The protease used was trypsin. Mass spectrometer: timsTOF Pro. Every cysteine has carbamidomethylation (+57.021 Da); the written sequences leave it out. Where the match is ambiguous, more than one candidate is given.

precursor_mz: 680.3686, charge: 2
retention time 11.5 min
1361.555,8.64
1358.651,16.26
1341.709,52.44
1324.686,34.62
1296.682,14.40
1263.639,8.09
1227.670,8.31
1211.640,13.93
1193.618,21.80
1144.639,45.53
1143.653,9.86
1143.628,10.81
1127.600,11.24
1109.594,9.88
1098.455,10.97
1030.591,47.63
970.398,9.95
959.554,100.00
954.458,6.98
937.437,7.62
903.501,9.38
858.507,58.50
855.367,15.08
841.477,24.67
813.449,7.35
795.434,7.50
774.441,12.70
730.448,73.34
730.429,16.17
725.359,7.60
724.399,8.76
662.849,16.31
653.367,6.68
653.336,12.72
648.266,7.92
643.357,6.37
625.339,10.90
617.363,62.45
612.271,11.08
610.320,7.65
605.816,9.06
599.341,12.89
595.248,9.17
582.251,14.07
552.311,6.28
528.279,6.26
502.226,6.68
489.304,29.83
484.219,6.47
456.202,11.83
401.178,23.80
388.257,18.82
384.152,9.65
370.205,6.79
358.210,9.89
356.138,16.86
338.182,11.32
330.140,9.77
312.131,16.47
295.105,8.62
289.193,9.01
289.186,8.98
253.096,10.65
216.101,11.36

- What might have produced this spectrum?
  1. NTNATQLQTVAAK, very high, 99%

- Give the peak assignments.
  216.101 [b_2], 289.186 [y_3], 312.131 [b_3-H2O], 330.140 [b_3], 384.152 [b_4-NH3], 388.257 [y_4], 401.178 [b_4], 484.219 [b_5-H2O], 489.304 [y_5], 502.226 [b_5], 612.271 [b_6-H2O], 617.363 [y_6], 725.359 [b_7-H2O], 730.448 [y_7], 841.477 [y_8-NH3], 858.507 [y_8], 954.458 [b_9-H2O], 959.554 [y_9], 1030.591 [y_10], 1127.600 [y_11-NH3], 1144.639 [y_11], 1227.670 [y_12-H2O]

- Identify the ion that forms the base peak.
  The peak at m/z 959.554 is assigned to y_9, which represents the last 9 residues (TQLQTVAAK), charge 1+.

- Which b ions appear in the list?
  b2, b3, b4 and b5.

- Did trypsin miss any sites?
  The peptide contains none.